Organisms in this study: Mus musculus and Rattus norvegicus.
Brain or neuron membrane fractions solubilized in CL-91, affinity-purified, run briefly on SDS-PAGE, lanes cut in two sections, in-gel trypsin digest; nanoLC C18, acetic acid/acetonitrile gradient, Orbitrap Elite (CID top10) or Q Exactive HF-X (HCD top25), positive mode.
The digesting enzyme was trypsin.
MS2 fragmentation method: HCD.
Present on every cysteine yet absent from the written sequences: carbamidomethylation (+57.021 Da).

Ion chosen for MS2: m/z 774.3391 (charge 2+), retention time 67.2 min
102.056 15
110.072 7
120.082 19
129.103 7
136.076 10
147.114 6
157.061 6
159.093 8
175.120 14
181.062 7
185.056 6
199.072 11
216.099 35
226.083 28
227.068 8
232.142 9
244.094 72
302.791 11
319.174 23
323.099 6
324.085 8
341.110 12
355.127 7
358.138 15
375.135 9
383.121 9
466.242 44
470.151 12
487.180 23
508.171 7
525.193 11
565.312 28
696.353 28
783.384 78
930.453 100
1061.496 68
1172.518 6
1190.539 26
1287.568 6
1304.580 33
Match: NENEMFSMVFSGR, 0.99
Modified residues: none
Molecular formula: C65H98N18O22S2
Monoisotopic mass: 1546.6544 Da
Precursor mass error: +5.9 ppm
Bond coverage: 11 of 12
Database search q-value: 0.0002
Residues the ladder does not order: N1-E2
Fragment ions:
102.06	immonium E
120.08	immonium F
175.12	y1
216.10	a2
226.08	b2-H2O
227.07	b2-NH3
232.14	y2
244.09	b2
319.17	y3
341.11	b3-NH3
358.14	b3
375.14	int(NEM)
466.24	y4
470.15	b4-NH3
487.18	b4
565.31	y5
696.35	y6
783.38	y7
930.45	y8
1061.50	y9
1172.52	y10-H2O
1190.54	y10
1304.58	y11